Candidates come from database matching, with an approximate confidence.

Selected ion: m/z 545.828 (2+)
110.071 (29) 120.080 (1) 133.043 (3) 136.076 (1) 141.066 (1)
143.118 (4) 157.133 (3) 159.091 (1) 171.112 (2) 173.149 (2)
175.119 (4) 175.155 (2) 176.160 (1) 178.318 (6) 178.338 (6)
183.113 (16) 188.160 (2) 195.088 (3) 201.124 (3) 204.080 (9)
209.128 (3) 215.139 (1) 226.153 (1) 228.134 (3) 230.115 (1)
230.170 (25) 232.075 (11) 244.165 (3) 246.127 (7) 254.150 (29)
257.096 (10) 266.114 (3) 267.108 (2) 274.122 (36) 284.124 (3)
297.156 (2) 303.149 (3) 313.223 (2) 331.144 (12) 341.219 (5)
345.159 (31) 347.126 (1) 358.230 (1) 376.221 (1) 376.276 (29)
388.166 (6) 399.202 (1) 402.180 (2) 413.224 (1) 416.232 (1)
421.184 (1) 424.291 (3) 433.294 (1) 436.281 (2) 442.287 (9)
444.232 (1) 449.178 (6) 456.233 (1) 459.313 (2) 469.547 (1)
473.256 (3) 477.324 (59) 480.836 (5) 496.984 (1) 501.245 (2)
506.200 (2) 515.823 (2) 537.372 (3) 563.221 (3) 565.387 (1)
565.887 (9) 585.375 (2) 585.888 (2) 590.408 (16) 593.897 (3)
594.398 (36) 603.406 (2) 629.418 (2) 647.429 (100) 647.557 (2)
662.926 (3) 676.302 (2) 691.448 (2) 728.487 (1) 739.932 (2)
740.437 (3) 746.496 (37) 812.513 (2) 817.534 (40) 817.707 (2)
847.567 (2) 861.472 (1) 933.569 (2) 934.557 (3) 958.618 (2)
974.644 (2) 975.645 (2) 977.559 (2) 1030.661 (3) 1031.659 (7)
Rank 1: IC(cam)AVGITK(tmt)
Confidence in the match: very high, 99%
Also possible: nothing close
PTMs: carbamidomethylation on C2 and a TMT 6/10/11-plex tag on K8 | Formula: C45[13C]4H88N11[15N]O13S | Explained intensity: 61% | Bonds covered: 7 of 7 | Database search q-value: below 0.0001 | Protein: Exportin-2 (CSE1L, P55060) | Location: 841-848 | Taxon: Homo sapiens | Stretches of unproven order: none
Fragment annotation:
* 376.276 = y1
* 477.324 = y2
* 590.408 = y3
* 647.429 = y4
* 746.496 = y5
* 817.534 = y6
* 977.559 = y7
* 274.122 = b2
* 345.159 = b3
* 444.232 = b4
* 501.245 = b5
* 459.313 = y2-H2O
* 629.418 = y4-H2O
* 728.487 = y5-H2O
* 246.127 = a2
* 416.232 = a4
* 473.256 = a5
* 143.118 = AV-CO internal
* 171.112 = AV internal
* 204.080 = C(cam)A-CO internal
* 215.139 = IT internal
* 228.134 = AVG internal
* 232.075 = C(cam)A internal
* 331.144 = C(cam)AV internal
* 341.219 = AVGI internal
* 388.166 = C(cam)AVG internal
* 133.043 = imm(C(cam))
* 230.170 = intact tag

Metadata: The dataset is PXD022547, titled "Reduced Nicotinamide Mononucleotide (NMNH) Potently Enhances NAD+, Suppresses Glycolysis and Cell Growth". The specimen is from Homo sapiens. The sample: material: cultured cells. The digest was prepared with trypsin. These are HCD spectra acquired on Orbitrap Fusion Lumos.